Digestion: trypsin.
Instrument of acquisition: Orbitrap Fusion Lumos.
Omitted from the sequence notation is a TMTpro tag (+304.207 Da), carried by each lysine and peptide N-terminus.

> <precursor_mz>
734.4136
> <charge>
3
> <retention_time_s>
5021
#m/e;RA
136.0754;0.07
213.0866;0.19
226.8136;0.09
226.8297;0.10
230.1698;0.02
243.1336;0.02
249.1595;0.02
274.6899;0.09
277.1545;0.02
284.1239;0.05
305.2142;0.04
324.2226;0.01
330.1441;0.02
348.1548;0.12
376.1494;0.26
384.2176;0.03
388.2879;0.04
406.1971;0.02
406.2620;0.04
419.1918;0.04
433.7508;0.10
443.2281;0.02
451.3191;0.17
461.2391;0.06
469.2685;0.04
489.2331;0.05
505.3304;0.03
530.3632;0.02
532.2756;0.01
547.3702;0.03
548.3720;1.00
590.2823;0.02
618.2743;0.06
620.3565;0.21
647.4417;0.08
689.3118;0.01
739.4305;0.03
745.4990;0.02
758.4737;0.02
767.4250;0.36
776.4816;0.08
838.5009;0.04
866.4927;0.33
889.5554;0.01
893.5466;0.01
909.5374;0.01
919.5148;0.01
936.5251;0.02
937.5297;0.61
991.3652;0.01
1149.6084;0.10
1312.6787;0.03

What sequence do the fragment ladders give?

The neutral mass is 2200.219 Da for the 3+ precursor at m/z 734.4136.

y ladder, starting at 19.018 for water plus a proton, read from the C-terminus:
y1 451.3191: +432.3013 = K(+304.21)
y2 548.3720: +97.0529 = P
y3 647.4417: +99.0697 = V
y4 776.4816: +129.0399 = E
What remains between the final y ion and the whole peptide (MH+)? 1424.74 = residues not identified by this step

b ladder as read from the N-terminus, with a proton (1.007) as the base:
b1 406.2620: +405.2547 = T with the terminal +304.21
b2 505.3304: +99.0684 = V
b3 620.3565: +115.0261 = D
b4 767.4250: +147.0685 = F
b5 866.4927: +99.0677 = V
b6 937.5297: +71.0370 = A
b8 1149.6084: +212.0787 = a gap that could be D + P
b9 1312.6787: +163.0703 = Y

The complement of y 776.4816 lies 113.07 from b 1312.6787: L/I

What the steps support is TVDFVA[gap 212.0787]YLEVPK; they leave the rest open. Any L could be I.

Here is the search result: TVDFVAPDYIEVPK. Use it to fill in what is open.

PD weighs 212.080, for the gap of 212.0787.
Total: 2200.228 Da calculated, 2200.219 Da from the precursor.

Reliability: very strong, 99%
Interpreted peaks:
136.0754	Imm-Y
213.0866	PD internal
243.1336	IE internal
249.1595	YI-CO internal
274.6899	y2^2
277.1545	YI internal
284.1239	APD internal
305.2142	tag ion
324.2226	y3^2
376.1494	PDY internal
406.1971	YIE internal
406.2620	b1
451.3191	y1
461.2391	VDFV internal
489.2331	PDYI internal
505.3304	b2
530.3632	y2-H2O
548.3720	y2
618.2743	PDYIE internal
620.3565	b3
647.4417	y3
739.4305	a4
758.4737	y4-H2O
767.4250	b4
776.4816	y4
838.5009	a5
866.4927	b5
909.5374	a6
919.5148	b6-H2O
937.5297	b6
1149.6084	b8
1312.6787	b9